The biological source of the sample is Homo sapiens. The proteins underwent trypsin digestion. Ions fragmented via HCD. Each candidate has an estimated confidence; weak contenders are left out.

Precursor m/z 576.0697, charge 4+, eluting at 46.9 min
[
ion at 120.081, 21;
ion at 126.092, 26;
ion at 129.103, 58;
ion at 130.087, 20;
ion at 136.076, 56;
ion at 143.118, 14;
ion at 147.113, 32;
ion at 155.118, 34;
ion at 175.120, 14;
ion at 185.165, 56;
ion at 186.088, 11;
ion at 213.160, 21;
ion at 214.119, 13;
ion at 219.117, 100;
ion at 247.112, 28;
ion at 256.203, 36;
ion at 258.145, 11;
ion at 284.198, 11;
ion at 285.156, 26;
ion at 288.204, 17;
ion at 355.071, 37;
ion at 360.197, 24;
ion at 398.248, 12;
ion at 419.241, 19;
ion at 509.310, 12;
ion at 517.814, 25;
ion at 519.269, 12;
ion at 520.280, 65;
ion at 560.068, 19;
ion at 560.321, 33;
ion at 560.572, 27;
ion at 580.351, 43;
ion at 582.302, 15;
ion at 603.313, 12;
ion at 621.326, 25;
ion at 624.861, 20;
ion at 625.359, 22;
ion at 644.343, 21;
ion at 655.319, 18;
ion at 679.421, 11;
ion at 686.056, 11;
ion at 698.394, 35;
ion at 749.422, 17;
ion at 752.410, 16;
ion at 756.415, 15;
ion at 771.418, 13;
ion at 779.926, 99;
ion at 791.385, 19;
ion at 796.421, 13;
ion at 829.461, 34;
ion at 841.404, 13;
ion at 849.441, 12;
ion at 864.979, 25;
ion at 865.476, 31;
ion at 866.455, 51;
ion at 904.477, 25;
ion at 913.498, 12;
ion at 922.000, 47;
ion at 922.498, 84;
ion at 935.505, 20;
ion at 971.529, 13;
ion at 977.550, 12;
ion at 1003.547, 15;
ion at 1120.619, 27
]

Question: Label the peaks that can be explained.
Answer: 147.113 y1, 520.280 y4, 621.326 y5, 749.422 y6, 935.505 y7, 1120.619 y9, 624.861 y10 2+, 698.394 y11 2+, 779.926 y12 2+, 829.461 y13 2+, 864.979 y14 2+, 922.000 y15 2+, 971.529 y16 2+, 247.112 b2, 360.197 b3, 644.343 b6, 129.103 y1-H2O, 130.087 y1-NH3, 258.145 y2-H2O, 603.313 y5-H2O, 771.418 y12-NH3 2+, 509.310 b5-CH4SO, 580.351 b6-CH4SO, 219.117 a2, 560.068 precursor-CH4SO 4+, 185.165 internal VL-CO, 186.088 internal NA, 213.160 internal VL, 214.119 internal VN, 285.156 internal VNA, 120.081 Imm-F, 136.076 Imm-Y, 560.321 precursor-CH4SO 4+ iso1, 560.572 precursor-CH4SO 4+ iso2, 625.359 y10 2+ iso1, 865.476 y14 2+ iso1, 922.498 y15 2+ iso1

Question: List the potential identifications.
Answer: M[+15.9949]VLVNAVYFKGKWKTPFEK (confident, 99%)